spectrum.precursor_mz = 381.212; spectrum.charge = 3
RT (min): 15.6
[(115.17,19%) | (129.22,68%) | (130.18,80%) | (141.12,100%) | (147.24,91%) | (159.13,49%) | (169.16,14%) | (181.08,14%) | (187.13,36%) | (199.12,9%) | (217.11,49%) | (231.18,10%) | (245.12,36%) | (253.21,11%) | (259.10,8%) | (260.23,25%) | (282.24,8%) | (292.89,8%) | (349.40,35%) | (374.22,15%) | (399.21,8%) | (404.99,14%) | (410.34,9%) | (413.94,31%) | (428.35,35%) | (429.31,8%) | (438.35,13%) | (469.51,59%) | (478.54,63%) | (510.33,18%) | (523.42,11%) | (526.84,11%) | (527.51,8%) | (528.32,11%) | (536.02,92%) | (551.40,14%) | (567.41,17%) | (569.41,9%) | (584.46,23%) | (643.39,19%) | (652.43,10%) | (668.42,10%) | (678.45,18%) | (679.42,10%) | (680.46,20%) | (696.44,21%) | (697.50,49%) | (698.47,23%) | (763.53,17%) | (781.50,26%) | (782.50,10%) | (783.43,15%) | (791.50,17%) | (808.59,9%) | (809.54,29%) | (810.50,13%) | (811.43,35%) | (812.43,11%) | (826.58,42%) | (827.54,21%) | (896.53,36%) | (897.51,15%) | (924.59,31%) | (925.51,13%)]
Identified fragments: 147.24 y1 +K | 260.23 y2 +L | 428.35 y4 +PA | 584.46 y5 +R | 292.89 y5++ | 697.50 y6 +L | 349.40 y6++ | 826.58 y7 +E | 413.94 y7++ | 478.54 y8++ +E | 536.02 y9++ +D | 187.13 b2 +AD | 811.43 b7 | 129.22 y1-H2O | 410.34 y4-H2O | 567.41 y5-NH3 | 680.46 y6-NH3 | 808.59 y7-H2O | 809.54 y7-NH3 | 404.99 y7-H2O++ | 169.16 b2-H2O | 159.13 a2 | 429.31 y4 M+1 | 698.47 y6 M+1 | 810.50 y7-NH3 M+1 | 812.43 b7 M+1 | 827.54 y7 M+1
Proposed sequence: ADEELRPALK - very strong
PTMs: none
Elemental formula: C49H84N14O17
Share of listed intensity explained: 52%
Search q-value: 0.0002
Neutral mass: 1140.614 Da
Order taken from the database: none

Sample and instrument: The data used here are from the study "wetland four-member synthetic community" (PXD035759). The sample: organism: Ruminiclostridium cellulolyticum + Desulfovibrio vulgaris + Methanospirillum hungatei + Methanosaeta concilii; strain: H10 + Hildenborough + JF-1 + GP6; material: cells (quad-culture cell pellet); medium: modified VM medium with 10 g/L cellulose. The peptides come from proteins digested with trypsin. Instrument: LTQ Orbitrap Elite; fragmentation: HCD. Fragment tolerance: 0.5 m/z.